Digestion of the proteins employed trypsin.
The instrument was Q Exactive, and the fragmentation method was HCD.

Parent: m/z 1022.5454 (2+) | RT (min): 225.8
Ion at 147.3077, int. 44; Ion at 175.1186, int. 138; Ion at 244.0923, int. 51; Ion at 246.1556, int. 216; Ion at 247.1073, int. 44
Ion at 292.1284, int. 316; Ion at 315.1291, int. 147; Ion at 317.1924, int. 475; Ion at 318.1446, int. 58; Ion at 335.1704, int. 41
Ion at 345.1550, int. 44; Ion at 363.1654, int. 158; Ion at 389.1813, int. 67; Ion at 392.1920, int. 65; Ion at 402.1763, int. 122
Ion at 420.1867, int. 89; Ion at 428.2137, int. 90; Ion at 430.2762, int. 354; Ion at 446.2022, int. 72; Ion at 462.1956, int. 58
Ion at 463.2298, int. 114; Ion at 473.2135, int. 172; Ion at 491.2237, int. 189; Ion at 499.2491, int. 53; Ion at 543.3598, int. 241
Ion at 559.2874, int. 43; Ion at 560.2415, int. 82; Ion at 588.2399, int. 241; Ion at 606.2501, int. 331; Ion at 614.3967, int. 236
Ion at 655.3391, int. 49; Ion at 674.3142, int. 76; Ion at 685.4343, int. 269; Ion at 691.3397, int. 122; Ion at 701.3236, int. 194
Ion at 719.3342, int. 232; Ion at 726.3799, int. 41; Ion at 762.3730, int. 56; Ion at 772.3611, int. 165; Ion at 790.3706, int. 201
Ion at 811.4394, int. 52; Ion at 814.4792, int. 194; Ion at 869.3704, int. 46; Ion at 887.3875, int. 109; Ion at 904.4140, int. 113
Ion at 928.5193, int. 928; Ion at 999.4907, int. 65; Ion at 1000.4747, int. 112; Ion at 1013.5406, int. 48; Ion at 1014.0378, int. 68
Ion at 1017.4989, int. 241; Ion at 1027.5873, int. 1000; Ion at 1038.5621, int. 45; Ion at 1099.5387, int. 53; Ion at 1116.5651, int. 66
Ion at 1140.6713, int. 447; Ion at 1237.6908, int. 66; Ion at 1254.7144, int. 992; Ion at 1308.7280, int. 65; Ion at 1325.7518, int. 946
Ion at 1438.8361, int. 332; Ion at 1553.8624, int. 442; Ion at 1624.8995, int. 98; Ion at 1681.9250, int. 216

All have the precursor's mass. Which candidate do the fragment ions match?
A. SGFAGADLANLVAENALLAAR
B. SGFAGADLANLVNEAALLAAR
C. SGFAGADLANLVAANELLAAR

Candidate B. b and y ions matched in the spectrum: 25 for A, 27 for B and 24 for C.

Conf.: 99%
Assigned peaks:
ion	m/z
y1	175.12
y2	246.16
y3	317.19
y4	430.28
y5	543.36
y6	614.40
y7	685.43
y8	814.48
y9	928.52
y10	1027.59
y11	1140.67
y12	1254.71
y13	1325.75
y14	1438.84
y15	1553.86
y16	1624.90
y17	1681.93
b3	292.13
b4	363.17
b5	420.19
b6	491.22
b7	606.25
b8	719.33
b9	790.37
b10	904.41
b11	1017.50
b12	1116.57
y12-NH3	1237.69
y13-NH3	1308.73
b4-H2O	345.16
b5-H2O	402.18
b6-H2O	473.21
b7-H2O	588.24
b8-H2O	701.32
b9-H2O	772.36
b10-NH3	887.39
b11-H2O	999.49
b11-NH3	1000.47
b12-NH3	1099.54
a4	335.17
a5	392.19
a6	463.23
a8	691.34
a9	762.37
precursor-H2O++	1013.54
precursor-NH3++	1014.04
internal-NE	244.09
internal-NEA	315.13